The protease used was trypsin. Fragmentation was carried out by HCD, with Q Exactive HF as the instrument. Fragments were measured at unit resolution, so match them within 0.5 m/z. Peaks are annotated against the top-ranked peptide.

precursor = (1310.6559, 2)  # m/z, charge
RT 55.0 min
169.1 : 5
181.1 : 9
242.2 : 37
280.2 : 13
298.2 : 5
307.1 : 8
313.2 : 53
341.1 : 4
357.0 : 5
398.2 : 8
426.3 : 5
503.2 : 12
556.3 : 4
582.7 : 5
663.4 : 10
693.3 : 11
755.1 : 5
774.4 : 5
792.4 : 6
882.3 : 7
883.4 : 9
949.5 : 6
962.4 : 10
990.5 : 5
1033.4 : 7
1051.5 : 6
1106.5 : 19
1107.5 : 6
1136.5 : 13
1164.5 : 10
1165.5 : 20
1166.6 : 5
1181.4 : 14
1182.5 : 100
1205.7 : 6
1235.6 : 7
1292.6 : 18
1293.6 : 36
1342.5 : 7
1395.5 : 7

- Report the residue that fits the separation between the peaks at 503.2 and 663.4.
  The separation is 160.2, consistent with cysteine (C) with carbamidomethylation at residue mass 160.0.

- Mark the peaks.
  307.1 [y2 +C(cam)K], 503.2 [y4 +PV], 663.4 [y5 +C(cam)], 792.4 [y6 +E], 962.4 [y8 +GL], 1106.5 [y10 +GS], 1205.7 [y11 +V], 1342.5 [y12 +H], 949.5 [y17^2], 242.2 [b2 +IQ], 313.2 [b3 +A], 426.3 [b4 +L], 774.4 [y6-H2O], 398.2 [a4], 1107.5 [y10+i]

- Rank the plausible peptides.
  IQALPTVPVTEEHVGSGLEC(cam)PVC(cam)K
Estimated confidence: very strong, 99%

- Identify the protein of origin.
  E3 ubiquitin-protein ligase RNF126 (RNF126, Q9BV68), residues 210 to 233.

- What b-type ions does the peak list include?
  b2, b3 and b4.